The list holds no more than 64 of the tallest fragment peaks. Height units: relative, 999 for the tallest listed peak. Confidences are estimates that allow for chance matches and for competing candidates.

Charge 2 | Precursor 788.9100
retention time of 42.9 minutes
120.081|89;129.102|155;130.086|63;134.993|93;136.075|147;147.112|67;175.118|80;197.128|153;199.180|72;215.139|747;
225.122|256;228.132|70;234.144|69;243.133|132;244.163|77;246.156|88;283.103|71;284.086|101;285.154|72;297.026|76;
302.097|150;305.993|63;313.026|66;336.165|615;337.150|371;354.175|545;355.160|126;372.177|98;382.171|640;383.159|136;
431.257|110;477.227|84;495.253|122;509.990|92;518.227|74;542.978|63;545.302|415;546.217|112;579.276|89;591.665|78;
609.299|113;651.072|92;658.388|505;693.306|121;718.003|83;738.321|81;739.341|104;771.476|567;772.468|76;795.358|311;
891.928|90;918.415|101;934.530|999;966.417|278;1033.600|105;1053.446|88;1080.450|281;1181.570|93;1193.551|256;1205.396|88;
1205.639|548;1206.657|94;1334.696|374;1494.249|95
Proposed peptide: EIEN(deam)GVYLINGQVK [confident]
Modifications: deamidation on N4 | Molecular formula: C70H113N17O24 | Precursor mass error: -5.7 ppm | Explained intensity: 46% | Precursor neutral mass: 1575.805 Da
Marked peaks: {"y1-H2O": 129.102, "y1-NH3": 130.086, "immonium Y": 136.075, "y1": 147.112, "a2": 215.139, "b2-H2O": 225.122, "int IN": 228.132, "b2": 243.133, "int EN(deam)G-H2O": 284.086, "int ING": 285.154, "int EN(deam)G": 302.097, "b3": 372.177, "y4": 431.257, "y5": 545.302, "y6": 658.388, "y7": 771.476, "y8": 934.530, "y9": 1033.600, "y11": 1205.639, "y12": 1334.696}

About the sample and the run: Sample source (organism): Homo sapiens. Protease used: trypsin. Precursors were fragmented using HCD.